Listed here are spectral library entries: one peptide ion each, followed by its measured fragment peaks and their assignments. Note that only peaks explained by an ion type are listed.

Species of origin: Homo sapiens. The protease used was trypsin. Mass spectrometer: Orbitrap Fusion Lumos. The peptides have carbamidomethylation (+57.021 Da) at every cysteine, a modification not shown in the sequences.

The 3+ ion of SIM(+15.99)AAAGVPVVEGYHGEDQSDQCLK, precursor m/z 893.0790
129.102 6 y(1)-18
147.113 5 y(1)
169.134 13 VP-28 internal
173.129 30 a(2)
191.085 14 M(+15.99)A-28 internal
197.129 20 VP internal
200.104 5 AAG internal
201.124 17 b(2)
219.080 33 M(+15.99)A internal
254.151 7 GVP internal
260.198 6 y(2)
271.141 7 AAAG internal
284.162 4 b(3)-64
290.119 24 M(+15.99)AA internal
296.198 13 VPV internal
299.172 5 AAGV internal
325.189 5 AGVP internal
348.160 37 b(3)
353.219 4 GVPV internal
361.157 9 M(+15.99)AAA internal
401.188 11 b(4)-18
419.198 21 b(4)
420.228 10 y(3)
425.244 10 PVVE internal
426.239 7 b(5)-64
431.197 4 y(7)-17^2
462.242 6 a(5)
472.226 13 b(5)-18
482.262 4 PVVEG internal
490.238 11 b(5)
497.276 5 b(6)-64
530.277 4 y(4)-18
531.264 9 y(4)-17
543.262 8 b(6)-18
548.289 18 y(4)
561.273 4 b(6)
600.285 6 b(7)-18
618.299 5 b(7)
645.330 4 PVVEGY internal
653.365 3 b(8)-64
658.786 6 y(11)^2
663.320 4 y(5)
750.351 6 y(6)
768.829 6 y(13)^2
824.342 4 y(14)-18^2
833.352 6 y(14)^2
861.381 5 y(7)-17
878.410 12 y(7)
882.884 12 y(15)^2
971.939 5 y(17)-18^2
972.435 10 y(17)-17^2
980.945 100 y(17)^2
993.438 8 y(8)
1030.473 6 y(18)^2
1030.984 9 y(18)^2+i
1058.991 27 y(19)^2
1094.512 18 y(20)^2
1095.013 30 y(20)^2+i
1122.480 5 y(9)
1130.027 10 y(21)^2
1165.548 6 y(22)^2
1166.045 11 y(22)^2+i
1179.502 31 y(10)
1298.553 4 y(11)-18
1316.560 25 y(11)
1479.620 6 y(12)
1536.648 17 y(13)
1665.693 11 y(14)
1764.752 7 y(15)
1960.881 11 y(17)
Conf.: very high

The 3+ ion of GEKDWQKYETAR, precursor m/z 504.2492
101.071 4 immonium Q
102.055 4 immonium E
136.076 14 immonium Y
158.093 3 y(1)-17
159.077 28 a(2)
159.092 8 immonium W
175.119 13 y(1)
187.072 15 b(2)
229.130 3 y(2)-17
244.129 4 KD internal
246.157 5 y(2)
265.119 3 YE-28 internal
274.119 6 DW-28 internal
293.114 3 YE internal
302.114 5 DW internal
320.159 6 y(5)^2
330.179 3 y(3)-17
347.205 30 y(3)
375.694 4 y(6)-17^2
384.207 12 y(6)^2
412.185 5 b(4)-18
430.195 21 b(4)
439.232 4 y(7)-18^2
439.726 7 y(7)-17^2
442.228 16 y(10)^3
448.240 3 y(7)^2
458.237 5 y(4)-18
476.248 58 y(4)
485.239 3 y(11)^3
498.245 3 precursor-18^3
498.576 15 precursor-17^3
509.742 2 b(8)-17^2
518.255 3 b(8)^2
532.769 4 y(8)-17^2
558.272 3 KDWQ internal
588.281 6 a(5)
590.281 8 y(9)-17^2
598.791 31 y(9)^2
616.274 12 b(5)
633.301 6 b(10)^2
639.312 100 y(5)
654.325 11 y(10)-17^2
662.837 40 y(10)^2
726.325 4 b(6)-18
727.310 5 b(6)-17
744.334 11 b(6)
767.406 37 y(6)
872.430 5 b(7)
878.445 4 y(7)-17
895.465 9 y(7)
1081.549 5 y(8)
Conf.: very high